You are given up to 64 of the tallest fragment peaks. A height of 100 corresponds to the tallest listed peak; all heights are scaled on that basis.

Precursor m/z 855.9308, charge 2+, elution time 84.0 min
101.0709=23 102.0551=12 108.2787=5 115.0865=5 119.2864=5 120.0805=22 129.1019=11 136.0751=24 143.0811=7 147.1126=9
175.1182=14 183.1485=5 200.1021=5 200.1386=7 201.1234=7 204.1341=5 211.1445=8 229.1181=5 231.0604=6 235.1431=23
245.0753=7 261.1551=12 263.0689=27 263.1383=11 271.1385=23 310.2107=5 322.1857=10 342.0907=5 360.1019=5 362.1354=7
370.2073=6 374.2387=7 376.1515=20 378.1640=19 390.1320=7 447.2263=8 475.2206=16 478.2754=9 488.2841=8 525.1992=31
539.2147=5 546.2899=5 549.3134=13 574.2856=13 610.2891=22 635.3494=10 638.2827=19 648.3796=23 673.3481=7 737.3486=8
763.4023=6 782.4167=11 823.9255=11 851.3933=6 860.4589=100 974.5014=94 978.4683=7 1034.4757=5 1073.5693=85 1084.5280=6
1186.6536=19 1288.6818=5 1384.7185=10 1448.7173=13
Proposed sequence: YVDM[Oxidation]IVNPDVAGVFR (99%)
Mods: oxidation on M4
Calculated monoisotopic mass: 1709.8447 Da
Explained intensity: 72%
Bonds covered: 12 of 14
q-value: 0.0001
Protein's organism: Marchantia polymorpha
Ion assignments: 175.1182: y1 +R, 322.1857: y2 +F, 478.2754: y4 +GV, 549.3134: y5 +A, 648.3796: y6 +V, 763.4023: y7 +D, 860.4589: y8 +P, 974.5014: y9 +N, 1073.5693: y10 +V, 1186.6536: y11 +I, 1448.7173: y13 +DM[Oxidation], 263.1383: b2 +YV, 378.1640: b3 +D, 525.1992: b4 +M[Oxidation], 638.2827: b5 +I, 737.3486: b6 +V, 851.3933: b7 +N, 1384.7185: y13-CH4SO, 574.2856: b5-CH4SO, 673.3481: b6-CH4SO, 235.1431: a2, 610.2891: a5, 823.9255: precursor-CH4SO^2+, 263.0689: DM[Oxidation] internal, 362.1354: VDM[Oxidation] internal, 376.1515: DM[Oxidation]I internal, 475.2206: VDM[Oxidation]I internal, 120.0805: Imm-F, 136.0751: Imm-Y

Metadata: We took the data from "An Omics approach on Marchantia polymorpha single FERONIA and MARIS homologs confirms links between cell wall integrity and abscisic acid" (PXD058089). The sample is from Marchantia polymorpha. Recorded for this sample: run type: fraction series; material: thallus with rhizoids; pooled conditions: Tak-1, Tak-2, Mpfer-1, Mpmri-1; extract: strong cation exchange fractionation; fraction: SCX fraction 6. Digestion: trypsin. These are HCD spectra acquired on Q Exactive Plus.